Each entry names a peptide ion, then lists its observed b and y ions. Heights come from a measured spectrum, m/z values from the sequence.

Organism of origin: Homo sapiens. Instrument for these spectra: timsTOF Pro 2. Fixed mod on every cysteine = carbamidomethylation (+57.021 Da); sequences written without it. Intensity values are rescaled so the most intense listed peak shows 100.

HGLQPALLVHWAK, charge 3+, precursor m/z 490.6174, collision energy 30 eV
(308.17 58) <b3>
(404.23 42) <y3>
(436.23 100) <b4>
(541.29 47) <y4>
(604.32 39) <b6>
(640.36 58) <y5>
(717.40 58) <b7>
(753.44 74) <y6>
(830.49 55) <b8>
(866.52 39) <y7>
(1034.61 49) <y9>

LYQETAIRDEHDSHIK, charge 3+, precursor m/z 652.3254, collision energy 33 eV
(277.15 34) <b2>
(405.21 39) <b3>
(433.21 30) <y7^2>
(484.29 15) <y4>
(534.26 27) <b4>
(545.78 30) <b9^2>
(568.78 42) <y9^2>
(599.31 17) <y5>
(625.32 30) <y10^2>
(635.30 21) <b5>
(660.84 24) <y11^2>
(711.36 33) <y12^2>
(736.34 53) <b12^2>
(736.37 24) <y6>
(775.88 100) <y13^2>
(839.91 52) <y14^2>
(848.39 22) <b14^2>
(904.93 20) <b15^2>
(921.44 26) <y15^2>
(975.53 29) <b8>
(980.44 12) <y8>
(1090.55 32) <b9>
(1136.54 19) <y9>

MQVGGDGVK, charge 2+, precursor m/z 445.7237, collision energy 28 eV
(260.11 25) <b2>
(303.20 18) <y3>
(359.17 21) <b3>
(418.23 12) <y4>
(475.25 12) <y5>
(532.27 100) <y6>
(588.24 4) <b6>
(631.34 40) <y7>
(645.27 17) <b7>
(744.33 15) <b8>
(759.40 47) <y8>

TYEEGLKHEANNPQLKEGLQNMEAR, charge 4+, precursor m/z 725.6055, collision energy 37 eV
(246.16 42) <y2>
(265.12 51) <b2>
(374.67 54) <y6^2>
(375.20 58) <y3>
(394.16 46) <b3>
(479.74 40) <b8^2>
(506.24 46) <y4>
(544.26 34) <b9^2>
(579.77 49) <b10^2>
(588.30 46) <y10^2>
(620.28 58) <y5>
(636.80 49) <b11^2>
(644.84 58) <y11^2>
(693.31 20) <b6>
(693.82 55) <b12^2>
(708.87 34) <y12^2>
(742.34 72) <b13^2>
(748.34 68) <y6>
(757.39 100) <y13^2>
(806.37 56) <b14^2>
(814.41 43) <y14^2>
(861.42 23) <y7>
(862.92 46) <b15^2>
(871.44 42) <y15^2>
(906.95 33) <y16^2>
(918.45 62) <y8>
(926.96 46) <b16^2>
(958.46 39) <b8>
(971.48 46) <y17^2>
(991.48 38) <b17^2>
(1020.00 47) <b18^2>
(1040.01 72) <y18^2>
(1047.49 73) <y9>
(1076.54 61) <b19^2>
(1087.51 26) <b9>
(1104.05 30) <y19^2>
(1140.57 36) <b20^2>
(1158.54 36) <b10>
(1175.58 44) <y10>
(1197.59 49) <b21^2>
(1288.67 43) <y11>
(1386.63 6) <b12>
(1416.73 39) <y12>

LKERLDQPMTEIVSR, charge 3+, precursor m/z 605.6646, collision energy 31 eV
(361.22 12) <y3>
(466.75 27) <y8^2>
(474.30 22) <y4>
(490.78 37) <b8^2>
(556.30 16) <b9^2>
(603.35 43) <y5>
(606.82 48) <b10^2>
(640.41 21) <b5>
(671.35 30) <b11^2>
(704.39 100) <y6>
(722.88 26) <y12^2>
(755.44 24) <b6>
(777.42 23) <b13^2>
(787.40 34) <y13^2>
(835.43 23) <y7>
(851.45 43) <y14^2>
(883.50 35) <b7>
(932.49 30) <y8>
(1060.55 16) <y9>

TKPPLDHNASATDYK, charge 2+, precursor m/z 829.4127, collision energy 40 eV
(230.15 100) <b2>
(310.18 58) <y2>
(526.25 76) <y4>
(652.37 27) <b6>
(789.43 9) <b7>
(1132.57 7) <b11>

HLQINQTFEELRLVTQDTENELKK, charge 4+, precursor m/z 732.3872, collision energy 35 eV
(251.15 34) <b2>
(367.70 100) <b6^2>
(379.21 37) <b3>
(388.29 36) <y3>
(418.22 47) <b7^2>
(431.24 62) <y7^2>
(492.29 36) <b4>
(552.78 68) <y9^2>
(603.30 43) <y10^2>
(606.34 44) <b5>
(631.38 39) <y5>
(677.34 40) <b11^2>
(734.39 83) <b6>
(760.42 32) <y6>
(787.43 21) <y13^2>
(811.94 30) <b13^2>
(835.44 47) <b7>
(861.47 26) <y7>
(861.47 43) <b14^2>
(908.49 53) <y15^2>
(973.02 40) <y16^2>
(976.49 83) <y8>
(982.51 39) <b8>
(1033.54 34) <b17^2>
(1046.55 43) <y17^2>
(1084.06 31) <b18^2>
(1097.07 30) <y18^2>
(1104.55 13) <y9>
(1205.60 19) <y10>
(1240.60 46) <b10>

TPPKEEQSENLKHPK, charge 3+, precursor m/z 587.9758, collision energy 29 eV
(424.26 33) <b4>
(622.40 12) <y5>
(736.45 69) <y6>
(782.41 100) <y13^2>
(830.94 45) <y14^2>
(1026.47 49) <b9>

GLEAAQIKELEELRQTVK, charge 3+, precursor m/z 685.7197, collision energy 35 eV
(300.16 16) <b3>
(371.19 23) <b4>
(442.23 22) <b5>
(475.29 27) <y4>
(591.82 23) <b11^2>
(622.85 15) <y10^2>
(631.39 21) <y5>
(686.89 17) <y11^2>
(743.44 41) <y12^2>
(744.47 33) <y6>
(807.46 30) <y13^2>
(842.98 100) <y14^2>
(873.52 6) <y7>
(878.50 17) <y15^2>
(905.49 27) <b16^2>
(940.51 3) <b9>
(943.02 39) <y16^2>
(955.02 9) <b17^2>
(1002.56 10) <y8>
(1115.64 5) <y9>
(1182.64 6) <b11>
(1244.68 18) <y10>
(1311.68 34) <b12>
(1372.78 11) <y11>
(1424.76 10) <b13>
(1485.86 3) <y12>

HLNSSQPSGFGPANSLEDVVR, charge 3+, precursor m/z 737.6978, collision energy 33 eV
(274.19 80) <y2>
(426.20 40) <b8^2>
(452.23 35) <b4>
(488.28 68) <y4>
(528.25 33) <b10^2>
(539.26 29) <b5>
(550.29 100) <y10^2>
(556.76 72) <b11^2>
(578.80 43) <y11^2>
(605.29 49) <b12^2>
(617.33 56) <y5>
(640.80 55) <b13^2>
(652.34 62) <y12^2>
(667.32 78) <b6>
(680.85 32) <y13^2>
(730.41 49) <y6>
(741.34 67) <b15^2>
(772.89 89) <y15^2>
(817.44 6) <y7>
(851.40 33) <b8>
(908.42 49) <b9>
(931.48 31) <y8>
(1002.52 18) <y9>
(1055.49 43) <b10>
(1099.57 51) <y10>
(1112.51 24) <b11>
(1156.60 26) <y11>
(1209.56 5) <b12>
(1303.66 32) <y12>
(1360.69 30) <y13>
(1544.77 14) <y15>

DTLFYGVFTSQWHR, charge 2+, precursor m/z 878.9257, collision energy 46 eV
(330.17 62) <b3>
(477.23 100) <b4>
(498.26 35) <y3>
(626.32 51) <y4>
(640.30 52) <b5>
(697.32 61) <b6>
(713.35 39) <y5>
(796.39 29) <b7>
(814.40 87) <y6>
(943.46 81) <b8>
(961.46 69) <y7>
(1060.53 50) <y8>
(1117.55 59) <y9>
(1280.62 39) <y10>
(1427.69 49) <y11>

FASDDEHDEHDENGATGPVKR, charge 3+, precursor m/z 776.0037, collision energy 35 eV
(450.26 83) <y9^2>
(499.34 44) <y4>
(556.36 61) <y5>
(657.40 42) <y6>
(665.24 54) <b6>
(705.34 33) <y13^2>
(714.25 42) <b12^2>
(762.86 100) <y14^2>
(771.27 56) <b13^2>
(785.46 17) <y8>
(799.78 63) <b14^2>
(835.30 67) <b15^2>
(1054.45 87) <y19^2>
(1143.58 98) <y11>
(1298.46 15) <b11>